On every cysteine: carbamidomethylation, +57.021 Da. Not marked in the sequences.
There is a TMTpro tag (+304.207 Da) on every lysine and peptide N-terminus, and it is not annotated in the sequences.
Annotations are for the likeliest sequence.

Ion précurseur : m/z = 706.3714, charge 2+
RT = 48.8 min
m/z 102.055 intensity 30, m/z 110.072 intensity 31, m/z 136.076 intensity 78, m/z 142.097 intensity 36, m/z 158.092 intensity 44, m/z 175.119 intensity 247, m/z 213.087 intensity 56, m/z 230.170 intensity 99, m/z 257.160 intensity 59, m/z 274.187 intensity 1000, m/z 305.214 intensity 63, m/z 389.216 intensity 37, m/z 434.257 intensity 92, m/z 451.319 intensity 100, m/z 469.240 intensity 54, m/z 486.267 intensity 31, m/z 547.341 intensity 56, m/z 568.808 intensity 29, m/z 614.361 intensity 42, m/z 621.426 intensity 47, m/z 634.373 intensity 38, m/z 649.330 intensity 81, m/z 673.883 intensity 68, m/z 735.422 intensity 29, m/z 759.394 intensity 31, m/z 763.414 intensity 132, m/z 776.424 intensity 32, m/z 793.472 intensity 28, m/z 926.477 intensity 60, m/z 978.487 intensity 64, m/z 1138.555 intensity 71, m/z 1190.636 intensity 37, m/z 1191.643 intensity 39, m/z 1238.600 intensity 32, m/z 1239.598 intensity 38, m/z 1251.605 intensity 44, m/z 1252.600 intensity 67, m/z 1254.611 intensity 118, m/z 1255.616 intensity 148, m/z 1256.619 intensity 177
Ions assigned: y1 = 175.119; y2 = 274.187; y3 = 389.216; y4 = 486.267; y5 = 649.330; y8 = 978.487; b1 = 434.257; b2 = 547.341; b3 = 634.373; b4 = 763.414; b5 = 926.477; b7 = 1138.555; y1-NH3 = 158.092; y2-NH3 = 257.160; y4-NH3 = 469.240; a4 = 735.422; PD internal = 213.087; imm E = 102.055; imm Y = 136.076; intact tag = 305.214
Candidates, best first:
1. ELSEYPDVR [99%]
Molecular formula: C56[13C]7H99N13[15N]2O21 | Monoisotopic mass: 1410.7315 Da | Mass error: -2.3 ppm | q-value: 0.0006 | Neutral mass: 1410.728 Da | Order not shown by the fragments: none

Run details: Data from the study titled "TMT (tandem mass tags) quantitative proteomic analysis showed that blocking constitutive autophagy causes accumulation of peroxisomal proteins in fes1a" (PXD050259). Sample species: Arabidopsis thaliana. Experimental condition: material: seedlings; medium: MS solid medium. Digestion protease: trypsin. Data were collected with HCD fragmentation on Q Exactive HF.